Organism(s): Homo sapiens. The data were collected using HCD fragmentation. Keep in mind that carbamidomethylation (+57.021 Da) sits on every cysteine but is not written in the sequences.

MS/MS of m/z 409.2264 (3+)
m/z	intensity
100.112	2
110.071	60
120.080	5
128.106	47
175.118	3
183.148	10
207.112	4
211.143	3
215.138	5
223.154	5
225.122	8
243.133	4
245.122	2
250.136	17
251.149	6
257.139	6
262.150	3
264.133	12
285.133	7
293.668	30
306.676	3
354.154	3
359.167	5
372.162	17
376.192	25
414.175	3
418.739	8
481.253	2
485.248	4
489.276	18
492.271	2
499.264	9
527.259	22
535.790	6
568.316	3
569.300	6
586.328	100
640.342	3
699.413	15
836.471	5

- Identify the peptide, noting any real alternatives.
  [Acetyl]-ISFHLPINSR
Reliability: very high, 99%

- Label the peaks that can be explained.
  110.071: imm. H; 120.080: imm. F; 128.106: a1; 175.118: y1; 183.148: internal LP-CO; 211.143: internal LP; 215.138: a2; 223.154: internal HL-CO; 225.122: b2-H2O; 243.133: b2; 245.122: y2-NH3; 251.149: internal HL; 257.139: internal FH-CO; 262.150: y2; 264.133: b4 2+; 285.133: internal FH; 293.668: y5 2+; 354.154: internal SFH-H2O; 359.167: y3-NH3; 372.162: internal SFH; 376.192: y3; 418.739: y7 2+; 485.248: internal SFHL; 489.276: y4; 492.271: y8 2+; 499.264: a4; 527.259: b4; 535.790: y9 2+; 568.316: y5-H2O; 569.300: y5-NH3; 586.328: y5; 640.342: b5; 699.413: y6; 836.471: y7